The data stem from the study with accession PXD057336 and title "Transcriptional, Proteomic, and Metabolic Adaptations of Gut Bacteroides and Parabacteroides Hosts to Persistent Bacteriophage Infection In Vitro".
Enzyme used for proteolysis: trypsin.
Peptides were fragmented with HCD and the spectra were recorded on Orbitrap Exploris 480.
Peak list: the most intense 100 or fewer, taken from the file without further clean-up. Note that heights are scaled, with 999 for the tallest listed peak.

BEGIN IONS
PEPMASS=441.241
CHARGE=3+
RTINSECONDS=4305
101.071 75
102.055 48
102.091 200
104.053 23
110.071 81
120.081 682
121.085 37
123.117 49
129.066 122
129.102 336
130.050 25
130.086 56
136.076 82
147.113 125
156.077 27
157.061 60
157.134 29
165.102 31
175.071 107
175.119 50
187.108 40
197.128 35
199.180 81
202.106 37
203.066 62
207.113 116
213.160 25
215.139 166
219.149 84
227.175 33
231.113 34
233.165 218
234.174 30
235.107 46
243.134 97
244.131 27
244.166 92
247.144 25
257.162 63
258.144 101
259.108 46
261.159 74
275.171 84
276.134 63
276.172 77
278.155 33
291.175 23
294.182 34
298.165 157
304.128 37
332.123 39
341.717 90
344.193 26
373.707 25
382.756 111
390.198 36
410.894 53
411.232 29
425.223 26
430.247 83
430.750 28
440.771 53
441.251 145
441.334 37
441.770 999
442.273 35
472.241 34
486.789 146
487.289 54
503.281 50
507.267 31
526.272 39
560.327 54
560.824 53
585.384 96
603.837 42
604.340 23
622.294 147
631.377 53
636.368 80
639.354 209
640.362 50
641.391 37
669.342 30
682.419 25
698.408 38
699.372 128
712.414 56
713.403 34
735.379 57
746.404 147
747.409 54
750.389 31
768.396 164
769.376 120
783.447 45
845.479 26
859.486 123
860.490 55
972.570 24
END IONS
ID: N(deam)SFLIDKLDQK
Confidence: near certain
Modified residues: deamidation on N1
Bonds covered: 10 of 10
Neutral mass: 1320.701 Da
Order not fixed by the main ion series: none
Fragment annotation: Q immonium (101.071), F immonium (120.081), F immonium iso1 (121.085), y1-18 (129.102), y1-17 (130.086), y1 (147.113), a2 (175.071), b2 (203.066), y2-18 (257.162), y2-17 (258.144), y2 (275.171), b3-18 (332.123), y6^2+ (373.707), y3 (390.198), y7^2+ (430.247), y7^2+ iso1 (430.750), int DKLD (472.241), y8^2+ (486.789), y8^2+ iso1 (487.289), y4 (503.281), y9^2+ (560.327), y9^2+ iso1 (560.824), y10^2+ (603.837), y10^2+ iso1 (604.340), y5 (631.377), y6 (746.404), y6 iso1 (747.409), y7 (859.486), y7 iso1 (860.490), y8 (972.570)